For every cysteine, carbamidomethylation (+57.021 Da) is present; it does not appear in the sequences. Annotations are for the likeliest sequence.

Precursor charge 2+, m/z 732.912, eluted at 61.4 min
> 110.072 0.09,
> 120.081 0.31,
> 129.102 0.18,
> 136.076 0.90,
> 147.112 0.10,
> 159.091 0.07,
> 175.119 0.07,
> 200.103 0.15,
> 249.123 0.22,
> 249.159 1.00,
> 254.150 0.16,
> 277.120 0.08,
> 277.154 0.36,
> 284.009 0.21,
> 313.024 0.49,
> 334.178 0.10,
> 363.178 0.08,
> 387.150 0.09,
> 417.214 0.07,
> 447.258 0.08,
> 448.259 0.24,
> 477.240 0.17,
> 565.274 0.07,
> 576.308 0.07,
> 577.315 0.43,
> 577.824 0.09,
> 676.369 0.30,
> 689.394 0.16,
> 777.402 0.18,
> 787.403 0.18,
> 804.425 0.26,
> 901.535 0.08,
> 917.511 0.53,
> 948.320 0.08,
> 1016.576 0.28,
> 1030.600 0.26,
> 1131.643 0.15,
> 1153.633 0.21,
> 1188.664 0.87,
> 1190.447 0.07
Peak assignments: 147.112 (y_1 +K), 448.259 (y_4 +GML), 676.369 (y_6 +VE), 804.425 (y_7 +Q), 917.511 (y_8 +L), 1030.600 (y_9 +L), 1131.643 (y_10 +T), 1188.664 (y_11 +G), 277.154 (b_2 +YL), 334.178 (b_3 +G), 129.102 (y_1-H2O), 787.403 (y_7-NH3), 417.214 (b_4-H2O), 249.159 (a_2), 136.076 (Imm-Y)
Interpretation: YLGTLLQVEGMLK
Posterior probability: 99%
Modified residues: none
Theoretical neutral mass: 1463.8058 Da
Intensity explained: 58%
Protein: Circadian-associated transcriptional repressor (CIART, Q8N365)
Taxon: Homo sapiens
Residues whose order the peaks leave open: Y1-L2, V8-E9, G10-L12

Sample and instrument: Taxonomy: Homo sapiens. Protease for the digest: trypsin. Frag. method: HCD.